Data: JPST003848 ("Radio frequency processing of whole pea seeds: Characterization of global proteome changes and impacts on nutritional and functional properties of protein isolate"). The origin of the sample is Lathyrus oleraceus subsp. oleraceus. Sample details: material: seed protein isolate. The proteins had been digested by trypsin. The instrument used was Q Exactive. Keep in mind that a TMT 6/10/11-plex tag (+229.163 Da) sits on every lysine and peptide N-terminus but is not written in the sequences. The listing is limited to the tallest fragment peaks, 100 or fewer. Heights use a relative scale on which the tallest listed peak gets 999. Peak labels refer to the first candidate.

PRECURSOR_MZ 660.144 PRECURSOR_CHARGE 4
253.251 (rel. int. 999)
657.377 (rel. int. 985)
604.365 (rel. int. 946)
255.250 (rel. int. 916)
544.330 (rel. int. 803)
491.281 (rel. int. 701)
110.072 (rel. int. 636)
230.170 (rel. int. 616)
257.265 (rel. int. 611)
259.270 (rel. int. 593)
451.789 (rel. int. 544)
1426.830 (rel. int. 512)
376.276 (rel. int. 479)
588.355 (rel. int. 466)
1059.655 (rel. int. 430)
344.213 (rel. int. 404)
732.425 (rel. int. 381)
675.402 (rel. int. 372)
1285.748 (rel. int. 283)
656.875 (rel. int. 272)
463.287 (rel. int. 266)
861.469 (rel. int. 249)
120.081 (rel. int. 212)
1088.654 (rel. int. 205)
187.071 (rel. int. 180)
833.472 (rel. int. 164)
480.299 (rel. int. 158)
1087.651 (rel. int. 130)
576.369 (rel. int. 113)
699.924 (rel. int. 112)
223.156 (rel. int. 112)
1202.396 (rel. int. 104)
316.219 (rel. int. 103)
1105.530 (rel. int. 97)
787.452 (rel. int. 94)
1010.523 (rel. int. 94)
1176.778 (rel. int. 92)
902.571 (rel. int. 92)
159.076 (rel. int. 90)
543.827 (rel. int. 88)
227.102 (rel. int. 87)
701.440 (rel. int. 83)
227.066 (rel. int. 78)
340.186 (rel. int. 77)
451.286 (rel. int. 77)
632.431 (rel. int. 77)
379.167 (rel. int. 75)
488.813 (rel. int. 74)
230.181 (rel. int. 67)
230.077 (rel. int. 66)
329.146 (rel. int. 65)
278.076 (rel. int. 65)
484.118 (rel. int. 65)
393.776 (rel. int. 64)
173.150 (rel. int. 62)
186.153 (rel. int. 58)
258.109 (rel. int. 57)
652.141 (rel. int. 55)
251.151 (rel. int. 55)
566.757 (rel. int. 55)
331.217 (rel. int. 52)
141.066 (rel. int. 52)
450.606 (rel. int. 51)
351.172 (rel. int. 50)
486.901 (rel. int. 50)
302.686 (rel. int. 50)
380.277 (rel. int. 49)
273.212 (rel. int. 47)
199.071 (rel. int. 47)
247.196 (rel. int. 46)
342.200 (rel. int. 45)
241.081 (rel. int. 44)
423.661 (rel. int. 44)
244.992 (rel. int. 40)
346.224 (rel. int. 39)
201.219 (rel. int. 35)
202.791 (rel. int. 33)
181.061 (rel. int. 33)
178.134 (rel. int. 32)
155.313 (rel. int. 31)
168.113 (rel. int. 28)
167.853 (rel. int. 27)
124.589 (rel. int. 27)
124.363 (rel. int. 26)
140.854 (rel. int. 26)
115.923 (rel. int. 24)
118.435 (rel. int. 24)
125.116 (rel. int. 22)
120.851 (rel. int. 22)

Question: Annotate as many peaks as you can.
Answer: 376.276 [y1], 588.355 [y3], 701.440 [y4], 902.571 [b4], 451.789 [b4++], 480.299 [b5++], 1087.651 [b6], 544.330 [b6++], 657.377 [b8++], 1426.830 [b9], 787.452 [b10++], 1059.655 [a6], 340.186 [int(PEL)], 110.072 [Imm-H], 120.081 [Imm-F], 230.170 [tag ion]

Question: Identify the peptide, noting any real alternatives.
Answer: SKLDGQPELFIHIIPDK [99%]